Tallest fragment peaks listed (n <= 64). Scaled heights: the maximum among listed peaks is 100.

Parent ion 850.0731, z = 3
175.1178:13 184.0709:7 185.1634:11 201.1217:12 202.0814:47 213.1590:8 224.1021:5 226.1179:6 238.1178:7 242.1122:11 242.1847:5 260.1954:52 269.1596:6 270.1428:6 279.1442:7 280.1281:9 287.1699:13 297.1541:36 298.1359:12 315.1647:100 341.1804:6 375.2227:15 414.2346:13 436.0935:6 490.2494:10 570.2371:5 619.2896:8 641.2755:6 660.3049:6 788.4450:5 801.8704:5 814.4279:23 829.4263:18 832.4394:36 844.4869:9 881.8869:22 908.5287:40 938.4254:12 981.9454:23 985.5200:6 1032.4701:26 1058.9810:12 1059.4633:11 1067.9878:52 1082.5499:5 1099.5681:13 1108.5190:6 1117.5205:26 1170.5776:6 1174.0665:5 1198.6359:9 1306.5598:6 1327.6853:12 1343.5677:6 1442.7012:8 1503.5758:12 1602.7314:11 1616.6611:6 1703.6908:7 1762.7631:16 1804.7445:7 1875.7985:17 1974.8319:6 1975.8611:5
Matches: {"NSLVATSLC(cam)C(cam)DEVNRPLEDDLK": 0.99}
Modifications: carbamidomethylation on C9 and carbamidomethylation on C10; Chemical formula: C104H174N30O40S2; Monoisotopic mass: 2547.1945 Da; Measured neutral mass: 2547.197 Da; Order taken from the database: N1-S2, P16-L17, L21-K22
Fragment assignments:
* 184.0709 = b2-H2O
* 185.1634 = int LV-CO
* 201.1217 = int SL
* 202.0814 = b2
* 213.1590 = int LV
* 242.1847 = y2-H2O
* 260.1954 = y2
* 287.1699 = a3
* 297.1541 = b3-H2O
* 298.1359 = b3-NH3
* 315.1647 = b3
* 375.2227 = y3
* 414.2346 = b4
* 436.0935 = int C(cam)C(cam)D
* 490.2494 = y4
* 570.2371 = int PLEDD
* 619.2896 = y5
* 801.8704 = y13++
* 829.4263 = y7
* 881.8869 = y14++
* 938.4254 = y15++
* 981.9454 = y16++
* 985.5200 = y8
* 1032.4701 = y17++
* 1058.9810 = y18-H2O++
* 1059.4633 = y18-NH3++
* 1067.9878 = y18++
* 1082.5499 = y9-NH3
* 1099.5681 = y9
* 1108.5190 = y19-H2O++
* 1117.5205 = y19++
* 1174.0665 = y20++
* 1198.6359 = y10
* 1327.6853 = y11
* 1442.7012 = y12
* 1602.7314 = y13
* 1762.7631 = y14

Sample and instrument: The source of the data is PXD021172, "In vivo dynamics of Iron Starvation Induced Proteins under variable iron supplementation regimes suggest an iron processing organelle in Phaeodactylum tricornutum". The sample originates from Phaeodactylum tricornutum. Cleavage enzyme: trypsin. Spectrometer: Q Exactive Plus.